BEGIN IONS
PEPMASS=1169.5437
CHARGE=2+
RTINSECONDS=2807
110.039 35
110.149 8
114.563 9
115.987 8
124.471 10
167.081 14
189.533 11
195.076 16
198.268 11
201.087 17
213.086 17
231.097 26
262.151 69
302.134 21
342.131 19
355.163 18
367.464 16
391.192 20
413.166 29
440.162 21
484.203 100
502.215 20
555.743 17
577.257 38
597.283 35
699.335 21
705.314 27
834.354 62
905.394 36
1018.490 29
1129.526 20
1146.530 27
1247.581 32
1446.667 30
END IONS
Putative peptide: ETEAALEFAQTQLAEQGEESR selected as M+1 (0.90)
PTMs: none
Formula: C97H153N27O40
Theoretical neutral mass: 2336.0768 Da
Explained intensity: 74%
Backbone bonds with an ion: 12 of 20
Protein: Glucose-induced degradation protein 8 homolog (GID8, Q9NWU2)
Protein's organism: Homo sapiens
Precursor neutral mass: 2337.073 Da (M+1 peak)
Order not shown by the fragments: E1-T2, E3-A5, L6-F8, A9-Q10, G17-E18, S20-R21
Marked peaks:
b5-H2O	484.203
y2	262.151
y7	834.354
y5	577.257
y8	905.394
b6-H2O	597.283
y11	1247.581
y13	1446.667
y9	1018.490
b4-H2O	413.166
y6	705.314
y10	1146.530
b2	231.097
internal TEA	302.134
b5	502.215
y3	391.192
b3-H2O	342.131
b2-H2O	213.086
internal EA	201.087

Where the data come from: Species of origin: Homo sapiens. Protease for the digest: trypsin. Fragmentation: HCD.